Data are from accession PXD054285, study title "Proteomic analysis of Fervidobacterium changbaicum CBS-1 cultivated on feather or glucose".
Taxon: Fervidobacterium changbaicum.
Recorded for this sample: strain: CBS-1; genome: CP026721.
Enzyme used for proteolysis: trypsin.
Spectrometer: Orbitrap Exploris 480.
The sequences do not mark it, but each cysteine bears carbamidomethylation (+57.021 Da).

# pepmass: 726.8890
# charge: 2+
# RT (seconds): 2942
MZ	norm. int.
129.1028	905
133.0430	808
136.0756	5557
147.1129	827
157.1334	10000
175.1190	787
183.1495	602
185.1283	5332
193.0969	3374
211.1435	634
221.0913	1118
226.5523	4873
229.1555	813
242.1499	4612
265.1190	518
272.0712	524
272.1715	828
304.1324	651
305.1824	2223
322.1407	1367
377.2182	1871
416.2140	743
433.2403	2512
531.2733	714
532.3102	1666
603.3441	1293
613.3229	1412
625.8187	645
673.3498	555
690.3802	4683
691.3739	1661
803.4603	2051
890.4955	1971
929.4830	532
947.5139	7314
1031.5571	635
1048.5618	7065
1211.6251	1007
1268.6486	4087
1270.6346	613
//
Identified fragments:
147.1129: y1
305.1824: y3
433.2403: y4
532.3102: y5
603.3441: y6
690.3802: y7
803.4603: y8
890.4955: y9
947.5139: y10
1048.5618: y11
1211.6251: y12
1268.6486: y13
691.3739: y14++
185.1283: b2
242.1499: b3
129.1028: y1-H2O
416.2140: y4-NH3
673.3498: y7-NH3
625.8187: y13-H2O++
157.1334: a2
193.0969: int(GY-CO)
221.0913: int(GY)
265.1190: int(YT)
322.1407: int(GYT)
136.0756: imm. Y
Potential peptides:
* AIGYTGSISAVQSAK: 99%
Mass error: +1.0 ppm
Intensity explained: 82%
Backbone bonds with an ion: 13 of 14
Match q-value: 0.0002
Protein match: Carboxypeptidase regulatory-like domain-containing protein (CBS1_04235, A0ABX5QRC4)
Protein positions: 458-472
Species: Fervidobacterium changbaicum
Measured neutral mass: 1451.763 Da